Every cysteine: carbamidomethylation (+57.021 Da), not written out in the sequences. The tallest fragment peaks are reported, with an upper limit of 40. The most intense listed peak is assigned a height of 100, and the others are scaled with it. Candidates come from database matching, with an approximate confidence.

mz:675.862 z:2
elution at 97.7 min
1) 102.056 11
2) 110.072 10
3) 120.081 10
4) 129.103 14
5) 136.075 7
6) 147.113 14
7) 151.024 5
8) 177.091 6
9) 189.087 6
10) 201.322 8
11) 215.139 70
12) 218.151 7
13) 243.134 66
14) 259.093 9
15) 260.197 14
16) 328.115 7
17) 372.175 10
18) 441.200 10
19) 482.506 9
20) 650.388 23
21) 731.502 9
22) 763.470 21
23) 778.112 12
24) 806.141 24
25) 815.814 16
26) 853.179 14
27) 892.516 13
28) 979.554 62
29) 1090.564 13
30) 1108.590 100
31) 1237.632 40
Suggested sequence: IEESEINYLLK (99%)
PTMs: none
Formula: C61H99N13O21
Precursor neutral mass: 1349.709 Da
Residues the ladder does not order: N7-L9
Peak identities:
- 1108.590: y9
- 215.139: a2
- 243.134: b2
- 979.554: y8
- 1237.632: y10
- 650.388: y5
- 763.470: y6
- 147.113: y1
- 260.197: y2
- 129.103: y1-H2O
- 892.516: y7
- 102.056: imm E
- 372.175: b3
- 441.200: b4-H2O
- 259.093: int. EE
- 136.075: imm Y

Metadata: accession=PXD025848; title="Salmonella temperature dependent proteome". Sample species: Salmonella enterica subsp. enterica serovar Typhimurium str. 14028S. The study examines how Salmonella Typhimurium adapts its proteome to growth outside the host, combining nutrient-rich (LB) or minimal (PCN) medium with growth temperatures from 8 °C to 37 °C. Whole-cell lysates of wild-type cultures at late-log phase were analysed by label-free quantification, with three biological replicates per condition. Each lower temperature was compared with 37 °C in the same medium. Recorded for this sample: strain: 14028s (NCTC 12023); genotype: wild type; material: whole cell lysate; treatment: growth temperature 20 °C; medium: LB medium. Digestion protease: trypsin. Recorded on Q Exactive.